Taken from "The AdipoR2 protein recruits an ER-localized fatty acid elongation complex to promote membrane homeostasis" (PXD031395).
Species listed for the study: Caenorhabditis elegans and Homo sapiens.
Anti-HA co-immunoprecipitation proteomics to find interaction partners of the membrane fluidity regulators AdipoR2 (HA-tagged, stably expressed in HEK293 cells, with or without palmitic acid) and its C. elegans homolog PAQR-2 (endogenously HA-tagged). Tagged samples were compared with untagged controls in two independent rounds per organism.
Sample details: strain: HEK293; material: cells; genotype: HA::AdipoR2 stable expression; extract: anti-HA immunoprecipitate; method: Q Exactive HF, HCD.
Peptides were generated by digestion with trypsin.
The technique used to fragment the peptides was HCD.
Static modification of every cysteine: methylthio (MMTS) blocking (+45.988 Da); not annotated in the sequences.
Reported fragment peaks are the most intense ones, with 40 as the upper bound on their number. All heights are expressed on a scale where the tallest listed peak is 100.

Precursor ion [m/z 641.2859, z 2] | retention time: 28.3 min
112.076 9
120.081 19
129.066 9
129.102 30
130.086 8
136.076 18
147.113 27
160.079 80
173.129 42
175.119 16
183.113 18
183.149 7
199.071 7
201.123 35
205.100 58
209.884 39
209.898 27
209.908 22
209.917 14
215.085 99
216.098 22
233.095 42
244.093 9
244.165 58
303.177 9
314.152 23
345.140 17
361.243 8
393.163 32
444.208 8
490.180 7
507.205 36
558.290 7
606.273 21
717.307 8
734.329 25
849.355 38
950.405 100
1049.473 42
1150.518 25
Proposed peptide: MTVTDQVNCPK (almost certain, 99%)
Formula: C51H88N14O18S3; Monoisotopic mass: 1280.5563 Da; Matched intensity: 74%; From protein: Apolipoprotein D (APOD, P05090); Measured neutral mass: 1280.557 Da; Order not fixed by the main ion series: none
Peak assignments:
- y8, 950.405
- b2-H2O, 215.085
- a2, 205.100
- y2, 244.165
- b2, 233.095
- internal TV-CO, 173.129
- y9, 1049.473
- y7, 849.355
- y4, 507.205
- internal TV, 201.123
- y3, 393.163
- y1-H2O, 129.102
- y1, 147.113
- y6, 734.329
- y10, 1150.518
- b3-H2O, 314.152
- internal DQ-CO, 216.098
- y5, 606.273
- internal TV-H2O, 183.113
- internal TDQ, 345.140
- internal DQ, 244.093
- internal VTDQ, 444.208
- y6-NH3, 717.307
- y1-NH3, 130.086
- y4-NH3, 490.180